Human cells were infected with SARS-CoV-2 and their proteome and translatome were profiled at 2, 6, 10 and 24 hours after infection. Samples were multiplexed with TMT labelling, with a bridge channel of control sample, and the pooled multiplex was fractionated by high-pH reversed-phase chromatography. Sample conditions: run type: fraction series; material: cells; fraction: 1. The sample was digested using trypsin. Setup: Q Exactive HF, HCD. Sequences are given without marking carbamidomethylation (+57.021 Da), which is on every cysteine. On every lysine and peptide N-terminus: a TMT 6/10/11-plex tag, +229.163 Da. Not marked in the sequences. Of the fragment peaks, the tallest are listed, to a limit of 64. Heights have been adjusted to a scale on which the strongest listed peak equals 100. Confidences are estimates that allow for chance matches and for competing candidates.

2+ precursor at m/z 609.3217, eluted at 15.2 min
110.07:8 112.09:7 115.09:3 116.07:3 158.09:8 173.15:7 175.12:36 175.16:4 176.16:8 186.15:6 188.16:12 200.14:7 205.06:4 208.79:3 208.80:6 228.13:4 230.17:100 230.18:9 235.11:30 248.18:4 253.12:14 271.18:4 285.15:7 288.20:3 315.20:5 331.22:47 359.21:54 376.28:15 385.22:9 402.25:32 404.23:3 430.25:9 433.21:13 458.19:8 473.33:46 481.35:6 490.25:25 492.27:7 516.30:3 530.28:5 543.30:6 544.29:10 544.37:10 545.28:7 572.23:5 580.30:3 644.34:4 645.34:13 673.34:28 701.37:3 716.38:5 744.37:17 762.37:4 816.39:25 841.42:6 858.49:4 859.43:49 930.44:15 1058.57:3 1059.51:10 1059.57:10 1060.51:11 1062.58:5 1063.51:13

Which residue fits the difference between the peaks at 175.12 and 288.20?
The two peaks differ by 113.08; this matches leucine or isoleucine (L/I), residue mass 113.08.

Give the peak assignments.
175.12 y1 +R | 288.20 y2 +I | 402.25 y3 +N | 762.37 y7 | 859.43 y8 +P | 359.21 b1 +E | 543.30 b3 +PS | 644.34 b4 +T | 701.37 b5 +G | 816.39 b6 +D | 930.44 b7 +N | 158.09 y1-17 | 271.18 y2-17 | 385.22 y3-17 | 841.42 y8-18 | 331.22 a1 | 458.19 internal PSTGD | 572.23 internal PSTGDN | 112.09 R-17 immonium | 230.17 cleaved tag

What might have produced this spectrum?
EPSTGDNIR (0.99)

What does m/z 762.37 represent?
m/z 762.37 represents y7, namely the last 7 residues (STGDNIR), charge 1+.